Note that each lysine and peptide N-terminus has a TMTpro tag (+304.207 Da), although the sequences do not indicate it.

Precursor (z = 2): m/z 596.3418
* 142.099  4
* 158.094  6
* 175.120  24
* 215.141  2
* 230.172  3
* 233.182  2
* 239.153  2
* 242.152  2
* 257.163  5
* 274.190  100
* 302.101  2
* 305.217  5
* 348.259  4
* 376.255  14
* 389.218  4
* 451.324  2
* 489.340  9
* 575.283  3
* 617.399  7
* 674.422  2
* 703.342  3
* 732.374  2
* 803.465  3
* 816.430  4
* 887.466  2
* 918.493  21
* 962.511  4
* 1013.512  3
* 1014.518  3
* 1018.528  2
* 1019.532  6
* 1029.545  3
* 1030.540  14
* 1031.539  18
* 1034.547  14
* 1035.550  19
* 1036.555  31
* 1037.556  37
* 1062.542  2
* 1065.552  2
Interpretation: ALQGEDVR - 0.99
Chemical formula: C44[13C]7H87N13[15N]2O17
Calculated mass: 1190.6580 Da
Explained intensity: 55%
Bond coverage: 7 of 7
Taxon: Mus musculus
Residues whose order the peaks leave open: none
Peak assignments:
274.19,y2
175.12,y1
918.49,b6
376.26,b1
489.34,b2
617.40,b3
158.09,y1-17
257.16,y2-17
305.22,intact tag
389.22,y3
348.26,a1
816.43,y7
803.47,b5
703.34,y6
575.28,y5
242.15,int LQ
674.42,b4
302.10,int GED

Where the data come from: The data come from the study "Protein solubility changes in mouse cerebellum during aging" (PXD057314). The sample was prepared from Mus musculus. Experimental condition: run type: fraction series; material: cerebellum; fraction: 42. Protease for the digest: trypsin. Tandem mass spectra were obtained on Orbitrap Exploris 480 by means of HCD fragmentation.